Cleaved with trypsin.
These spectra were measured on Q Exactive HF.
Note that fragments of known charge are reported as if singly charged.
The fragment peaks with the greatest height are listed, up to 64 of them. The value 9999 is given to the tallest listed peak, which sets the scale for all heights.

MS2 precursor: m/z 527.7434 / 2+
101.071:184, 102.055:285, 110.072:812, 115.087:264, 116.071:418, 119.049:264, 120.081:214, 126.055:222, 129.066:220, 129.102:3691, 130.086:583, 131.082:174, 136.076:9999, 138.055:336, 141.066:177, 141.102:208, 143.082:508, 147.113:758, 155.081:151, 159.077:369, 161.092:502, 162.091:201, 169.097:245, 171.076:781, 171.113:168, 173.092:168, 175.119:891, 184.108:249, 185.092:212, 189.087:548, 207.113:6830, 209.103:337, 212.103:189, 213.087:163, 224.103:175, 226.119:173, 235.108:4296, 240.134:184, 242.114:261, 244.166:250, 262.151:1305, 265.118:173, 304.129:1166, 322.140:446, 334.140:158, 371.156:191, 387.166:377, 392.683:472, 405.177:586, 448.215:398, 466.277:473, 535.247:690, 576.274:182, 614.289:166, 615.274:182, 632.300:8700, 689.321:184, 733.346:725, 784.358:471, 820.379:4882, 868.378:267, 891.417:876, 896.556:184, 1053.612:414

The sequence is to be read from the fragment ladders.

The neutral mass is 1053.472 Da for the 2+ precursor at m/z 527.7434.

y ladder, starting at 19.018 for water plus a proton, read from the C-terminus:
y1 175.119: +156.101 = R
y2 262.151: +87.032 = S
y? 448.215: +186.064 = a gap, perhaps W, or A + D, or E + G
y? 535.247: +87.032 = S
y? 632.300: +97.053 = P
y? 733.346: +101.046 = T
y? 820.379: +87.033 = S
y? 891.417: +71.038 = A
Delta mass, final y ion to intact peptide (MH+): 163.06 = Y

b ions read from the N-terminal end; the starting point is a proton (1.007):
b2 235.108: +234.101 = a gap, perhaps A + Y, or F + S, or H + P
b3 322.140: +87.032 = S

Partial sequence: YASTPS(186.064 Da)SR.

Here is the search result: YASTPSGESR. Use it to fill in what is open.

186.064: GE, 186.064 by calculation
The peptide's calculated mass is 1053.473 Da.

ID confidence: 99%
Annotated peaks: immonium E at 102.055 | internal-AS-CO at 131.082 | immonium Y at 136.076 | internal-AS-H2O at 141.066 | internal-AS at 159.077 | internal-ST-CO at 161.092 | internal-ST-H2O at 171.076 | y1 at 175.119 | internal-PS at 185.092 | internal-ST at 189.087 | a2 at 207.113 | internal-PSG-H2O at 224.103 | b2 at 235.108 | internal-PSG at 242.114 | y2 at 262.151 | b3-H2O at 304.129 | b3 at 322.140 | internal-PSGE at 371.156 | b4-H2O at 405.177 | y4 at 448.215 | y5 at 535.247 | y6-H2O at 614.289 | y6-NH3 at 615.274 | y6 at 632.300 | y7 at 733.346 | y8 at 820.379 | y9 at 891.417